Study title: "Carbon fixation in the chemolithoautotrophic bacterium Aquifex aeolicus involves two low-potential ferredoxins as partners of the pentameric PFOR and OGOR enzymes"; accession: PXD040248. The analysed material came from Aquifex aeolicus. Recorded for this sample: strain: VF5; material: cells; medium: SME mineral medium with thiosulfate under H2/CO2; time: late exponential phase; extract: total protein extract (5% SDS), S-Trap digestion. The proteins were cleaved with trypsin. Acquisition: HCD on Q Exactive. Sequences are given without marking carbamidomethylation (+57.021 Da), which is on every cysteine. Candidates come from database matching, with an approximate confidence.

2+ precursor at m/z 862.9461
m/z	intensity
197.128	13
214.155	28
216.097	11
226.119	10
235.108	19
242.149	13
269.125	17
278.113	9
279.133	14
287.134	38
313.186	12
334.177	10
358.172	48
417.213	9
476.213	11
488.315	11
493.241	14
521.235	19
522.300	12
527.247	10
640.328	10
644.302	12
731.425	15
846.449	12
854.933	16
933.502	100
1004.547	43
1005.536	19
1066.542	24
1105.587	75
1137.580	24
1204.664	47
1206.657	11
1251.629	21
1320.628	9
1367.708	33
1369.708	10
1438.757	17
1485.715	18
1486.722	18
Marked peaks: internal-SQ 216.10; internal-PQ 226.12; internal-AY 235.11; b3-H2O 269.13; b3 287.13; internal-AYV 334.18; b4 358.17; a5 493.24; b5 521.24; internal-PQSVD 527.25; internal-PQSVDL 640.33; y8 933.50; y9 1004.55; y10 1105.59; y11 1204.66; y12 1367.71; y13 1438.76
Peptide: ASQAYVTAPQSVDLFK
Match probability: 90%
PTMs: none
Monoisotopic mass: 1723.8781 Da
Precursor mass error: -0.3 ppm
Explained intensity: 61%
Backbone bonds with an ion: 6 of 15
Observed mass: 1723.878 Da
Further peaks fit a co-eluting peptide: QIAYNAGYDGSVVLEK [z=2] - b2 242.15; b3 313.19; y7 731.43; y10 1066.54; y11 1137.58; y12 1251.63; y14 1485.72